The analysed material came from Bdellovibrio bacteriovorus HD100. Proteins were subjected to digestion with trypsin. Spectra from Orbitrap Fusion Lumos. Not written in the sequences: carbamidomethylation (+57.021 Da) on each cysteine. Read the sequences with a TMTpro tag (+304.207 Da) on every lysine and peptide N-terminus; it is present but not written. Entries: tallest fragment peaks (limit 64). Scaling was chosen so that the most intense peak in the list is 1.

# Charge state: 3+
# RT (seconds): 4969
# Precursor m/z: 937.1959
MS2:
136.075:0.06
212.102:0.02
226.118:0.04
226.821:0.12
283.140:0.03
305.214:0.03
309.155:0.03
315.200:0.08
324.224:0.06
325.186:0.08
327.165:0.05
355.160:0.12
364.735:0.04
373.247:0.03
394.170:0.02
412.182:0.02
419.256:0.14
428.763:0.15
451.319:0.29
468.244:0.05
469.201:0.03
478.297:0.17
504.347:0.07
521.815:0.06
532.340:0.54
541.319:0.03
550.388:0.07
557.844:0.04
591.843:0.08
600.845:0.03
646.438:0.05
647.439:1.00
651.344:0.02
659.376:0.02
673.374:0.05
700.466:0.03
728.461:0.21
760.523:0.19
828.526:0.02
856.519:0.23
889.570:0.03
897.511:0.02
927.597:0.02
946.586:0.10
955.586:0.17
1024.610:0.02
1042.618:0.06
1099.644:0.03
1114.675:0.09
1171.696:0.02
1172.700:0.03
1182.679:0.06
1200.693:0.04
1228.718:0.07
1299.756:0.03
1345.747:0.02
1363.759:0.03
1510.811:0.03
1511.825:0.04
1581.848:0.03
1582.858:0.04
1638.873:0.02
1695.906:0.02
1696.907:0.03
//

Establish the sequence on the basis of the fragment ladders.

Neutral mass 2808.566 Da (precursor m/z 937.1959, 3+).

y-ion ladder, read starting at the C-terminus, from H2O plus a proton (19.018):
y1 451.319: +432.301 = K(+304.21)
y2 550.388: +99.069 = V
y3 647.439: +97.051 = P
y4 760.523: +113.084 = L/I
y5 889.570: +129.047 = E
y6 946.586: +57.016 = G
y8 1114.675: +168.089 = possibly A + P
y9 1171.696: +57.021 = G
y10 1228.718: +57.022 = G
y11 1299.756: +71.038 = A
Final y -> MH+: 1509.82 = residues left unassigned

The b ladder begins at 1.007 (a proton) and is read from the N-terminus:
b1 419.256: +418.249 = N with the terminal +304.21
b2 532.340: +113.084 = L/I
b4 728.461: +196.121 = possibly P + V
b5 856.519: +128.058 = Q
b6 955.586: +99.067 = V
b7 1042.618: +87.032 = S
b8 1099.644: +57.026 = G
b9 1200.693: +101.049 = T
b10 1363.759: +163.066 = Y
b11 1510.811: +147.052 = F
b12 1581.848: +71.037 = A
b13 1638.873: +57.025 = G
b14 1695.906: +57.033 = G

Putting the steps together: NL[196.121 Da]QVSGTYFAGG[168.089 Da]GELPVK. This is not a full sequence. L = Leu or Ile.

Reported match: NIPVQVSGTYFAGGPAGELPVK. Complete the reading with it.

196.121 Da is PV, whose residues add up to 196.121.
168.089 Da is PA, whose residues add up to 168.090.
Peptide mass: 2808.567 Da (calculated).

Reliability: 99%
Fragment ions: 451.319 [y1], 550.388 [y2], 647.439 [y3], 324.224 [y3(2+)], 760.523 [y4], 889.570 [y5], 946.586 [y6], 1114.675 [y8], 557.844 [y8(2+)], 1171.696 [y9], 1228.718 [y10], 1299.756 [y11], 419.256 [b1], 532.340 [b2], 728.461 [b4], 856.519 [b5], 955.586 [b6], 1042.618 [b7], 1099.644 [b8], 1200.693 [b9], 1363.759 [b10], 1510.811 [b11], 1581.848 [b12], 1638.873 [b13], 1695.906 [b14], 1024.610 [b7-H2O], 1182.679 [b9-H2O], 1345.747 [b10-H2O], 504.347 [a2], 700.466 [a4], 828.526 [a5], 927.597 [a6], 1172.700 [a9], 212.102 [internal-GGP], 226.118 [internal-GPA], 283.140 [internal-AGGP], 325.186 [internal-PVQ], 355.160 [internal-PAGE], 412.182 [internal-TYF], 468.244 [internal-PAGEL], 136.075 [immonium Y], 305.214 [whole tag], 1511.825 [b11 iso1], 1582.858 [b12 iso1], 1696.907 [b14 iso1]